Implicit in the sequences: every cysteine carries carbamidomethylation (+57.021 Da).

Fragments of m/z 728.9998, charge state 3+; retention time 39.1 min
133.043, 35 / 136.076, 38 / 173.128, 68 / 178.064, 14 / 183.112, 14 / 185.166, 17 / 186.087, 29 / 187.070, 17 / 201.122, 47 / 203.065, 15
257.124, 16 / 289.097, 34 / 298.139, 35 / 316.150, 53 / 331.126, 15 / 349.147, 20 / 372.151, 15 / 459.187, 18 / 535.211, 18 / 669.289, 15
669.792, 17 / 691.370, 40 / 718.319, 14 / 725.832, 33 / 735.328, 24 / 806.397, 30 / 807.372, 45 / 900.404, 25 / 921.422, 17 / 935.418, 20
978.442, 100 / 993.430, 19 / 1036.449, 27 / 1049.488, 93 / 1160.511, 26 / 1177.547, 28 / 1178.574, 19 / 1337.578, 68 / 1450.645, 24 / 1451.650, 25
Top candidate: LSDAGQYLCQAGDDSNSNK(me)K (confidence 75%); alternatively LSDAGQYLCQAGDDSNSNKK(me) (confidence 5%)
Explained peaks (top candidate):
133.043, 35 = immonium C(cam) / 136.076, 38 = immonium Y / 173.128, 68 = a2 / 178.064, 14 = ? / 183.112, 14 = b2-H2O / 185.166, 17 = ? / 186.087, 29 = int GQ / 187.070, 17 = int DA / 201.122, 47 = b2 / 203.065, 15 = int SD
257.124, 16 = int AGQ / 289.097, 34 = int CQ / 298.139, 35 = b3-H2O / 316.150, 53 = b3 / 331.126, 15 = int SDAG / 349.147, 20 = int GQY / 372.151, 15 = int DAGQ / 459.187, 18 = ? / 535.211, 18 = ? / 669.289, 15 = y12^2
669.792, 17 = y12^2+i / 691.370, 40 = y6 / 718.319, 14 = ? / 725.832, 33 = y13^2 / 735.328, 24 = b7 / 806.397, 30 = y7 / 807.372, 45 = y14^2 / 900.404, 25 = ? / 921.422, 17 = y8 / 935.418, 20 = y17^2
978.442, 100 = y9 / 993.430, 19 = ? / 1036.449, 27 = y19^2 / 1049.488, 93 = y10 / 1160.511, 26 = y11-NH3 / 1177.547, 28 = y11 / 1178.574, 19 = ? / 1337.578, 68 = y12 / 1450.645, 24 = y13 / 1451.650, 25 = y13+i

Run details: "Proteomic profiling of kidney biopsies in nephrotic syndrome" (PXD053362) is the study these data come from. The material is from Homo sapiens. Recorded for this sample: material: laser-microdissected kidney biopsy tissue (FFPE); clinical group: idiopathic nephrotic syndrome. The proteins underwent trypsin digestion. Spectra from Orbitrap Exploris 480, fragmentation method HCD.